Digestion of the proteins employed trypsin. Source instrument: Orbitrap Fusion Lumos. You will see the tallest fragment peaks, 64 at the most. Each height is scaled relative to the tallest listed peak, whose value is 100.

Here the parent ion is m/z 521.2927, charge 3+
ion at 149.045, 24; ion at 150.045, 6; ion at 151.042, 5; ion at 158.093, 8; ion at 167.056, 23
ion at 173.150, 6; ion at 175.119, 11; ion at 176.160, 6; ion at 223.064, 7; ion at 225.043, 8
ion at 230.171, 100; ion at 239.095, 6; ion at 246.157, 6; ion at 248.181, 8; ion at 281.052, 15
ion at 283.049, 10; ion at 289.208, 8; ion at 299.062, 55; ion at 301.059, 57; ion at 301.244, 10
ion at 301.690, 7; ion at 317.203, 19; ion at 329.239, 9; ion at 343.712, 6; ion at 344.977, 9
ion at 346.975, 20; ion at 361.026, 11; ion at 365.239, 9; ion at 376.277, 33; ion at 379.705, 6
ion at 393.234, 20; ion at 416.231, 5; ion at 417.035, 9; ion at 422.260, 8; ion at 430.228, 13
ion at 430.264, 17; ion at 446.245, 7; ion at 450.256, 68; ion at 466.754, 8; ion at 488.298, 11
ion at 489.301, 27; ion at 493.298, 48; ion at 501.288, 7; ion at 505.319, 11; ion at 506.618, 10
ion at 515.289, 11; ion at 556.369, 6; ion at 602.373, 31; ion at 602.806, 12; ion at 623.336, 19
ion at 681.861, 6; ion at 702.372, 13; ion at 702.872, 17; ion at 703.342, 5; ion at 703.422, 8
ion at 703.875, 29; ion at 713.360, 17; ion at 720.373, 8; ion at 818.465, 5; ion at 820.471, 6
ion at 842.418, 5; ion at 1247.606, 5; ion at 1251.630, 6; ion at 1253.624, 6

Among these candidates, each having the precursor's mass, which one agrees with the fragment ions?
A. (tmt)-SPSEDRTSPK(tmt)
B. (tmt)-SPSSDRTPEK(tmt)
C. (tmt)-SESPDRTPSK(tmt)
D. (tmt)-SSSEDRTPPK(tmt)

Option B. Matched b and y ions stand at 4 for A, 11 for B, 5 for C and 3 for D.

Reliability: near certain, 99%
Assigned peaks:
  230.171 tag ion
  376.277 y1
  602.373 y3
  623.336 y9 2+
  317.203 b1
  430.264 y5 2+
  430.228 b6 2+
  515.289 p-H2O 3+
  505.319 y2
  703.422 y4
  289.208 a1
  301.690 y3 2+
  501.288 b3
  842.418 b6-NH3
  703.342 b5